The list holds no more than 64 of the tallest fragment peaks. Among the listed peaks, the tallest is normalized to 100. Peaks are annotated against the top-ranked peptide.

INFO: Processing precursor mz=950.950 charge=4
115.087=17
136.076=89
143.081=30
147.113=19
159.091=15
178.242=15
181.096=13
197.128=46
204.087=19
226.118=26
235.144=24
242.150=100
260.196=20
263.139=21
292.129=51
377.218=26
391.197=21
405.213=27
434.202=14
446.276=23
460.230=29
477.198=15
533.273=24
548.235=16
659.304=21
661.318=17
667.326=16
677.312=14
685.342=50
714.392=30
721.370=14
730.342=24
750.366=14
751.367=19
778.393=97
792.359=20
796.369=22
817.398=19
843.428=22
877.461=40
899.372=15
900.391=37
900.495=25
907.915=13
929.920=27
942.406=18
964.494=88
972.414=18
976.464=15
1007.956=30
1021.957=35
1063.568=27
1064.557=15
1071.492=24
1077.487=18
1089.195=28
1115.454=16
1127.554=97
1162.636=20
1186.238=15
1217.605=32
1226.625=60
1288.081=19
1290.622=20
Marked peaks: 147.113: y1, 260.196: y2, 446.276: y3, 721.370: y5, 778.393: y6, 877.461: y7, 964.494: y8, 1127.554: y9, 1226.625: y10, 143.081: b2, 242.150: b3, 405.213: b4, 533.273: b5, 1217.605: b11, 1288.081: b24++, 714.392: y6-CH4SO, 900.495: y8-CH4SO, 115.087: a2, 377.218: a4, 226.118: QP internal, 235.144: VY-CO internal, 263.139: VY internal, 292.129: YQ internal, 391.197: VYQ internal, 460.230: PQPH internal, 685.342: PQPHPQ internal, 136.076: imm. Y, 159.091: imm. W
Putative IDs:
1. AAVYQPQPHPQPPPYGHC[Trioxidation]VTDSGVVYSVGM[Oxidation]QWLK	0.30
Precursor neutral mass: 3799.771 Da

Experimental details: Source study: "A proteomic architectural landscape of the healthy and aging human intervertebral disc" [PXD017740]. This sample is of Homo sapiens origin. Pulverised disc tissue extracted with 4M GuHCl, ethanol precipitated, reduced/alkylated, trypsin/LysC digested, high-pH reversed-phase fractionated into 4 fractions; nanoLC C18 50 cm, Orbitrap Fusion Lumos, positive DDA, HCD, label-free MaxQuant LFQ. Recorded for this sample: material: intervertebral disc; extract: 4M guanidine hydrochloride extract, tryptic peptides; fraction: high pH reversed-phase fraction 2. Digested with trypsin. Data were collected with HCD fragmentation on Orbitrap Fusion Lumos.